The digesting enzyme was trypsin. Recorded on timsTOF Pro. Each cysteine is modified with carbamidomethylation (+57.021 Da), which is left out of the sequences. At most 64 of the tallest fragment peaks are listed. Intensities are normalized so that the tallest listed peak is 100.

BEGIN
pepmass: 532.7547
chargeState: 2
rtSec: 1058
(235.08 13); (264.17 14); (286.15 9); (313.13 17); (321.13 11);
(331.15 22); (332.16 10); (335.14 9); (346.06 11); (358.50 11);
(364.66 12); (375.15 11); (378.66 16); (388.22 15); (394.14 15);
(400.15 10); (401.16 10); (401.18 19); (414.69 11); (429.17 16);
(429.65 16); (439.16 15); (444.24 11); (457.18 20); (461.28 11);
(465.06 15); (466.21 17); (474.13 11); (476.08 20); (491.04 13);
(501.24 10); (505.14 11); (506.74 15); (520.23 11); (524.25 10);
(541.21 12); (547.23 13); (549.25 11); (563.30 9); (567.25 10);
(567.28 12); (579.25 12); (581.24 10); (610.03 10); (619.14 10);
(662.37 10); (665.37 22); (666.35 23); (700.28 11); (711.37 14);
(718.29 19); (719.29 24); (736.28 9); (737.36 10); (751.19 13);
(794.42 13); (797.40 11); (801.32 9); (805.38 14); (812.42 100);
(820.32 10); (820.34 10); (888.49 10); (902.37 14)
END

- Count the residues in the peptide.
  Length: 9 residues.

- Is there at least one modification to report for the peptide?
  Nope.

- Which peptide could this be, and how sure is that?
  DHFGFNTVK 98%

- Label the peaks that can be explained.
  461.28 -> y4, 665.37 -> y6, 812.42 -> y7, 457.18 -> b4, 718.29 -> b6, 444.24 -> y4-NH3, 794.42 -> y7-H2O, 235.08 -> b2-H2O, 700.28 -> b6-H2O, 801.32 -> b7-H2O, 401.16 -> b7-H2O++, 524.25 -> precursor-NH3++, 466.21 -> internal FGFN

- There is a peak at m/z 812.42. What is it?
  Peak m/z 812.42 -> y7: the last 7 residues (FGFNTVK), charge 1+.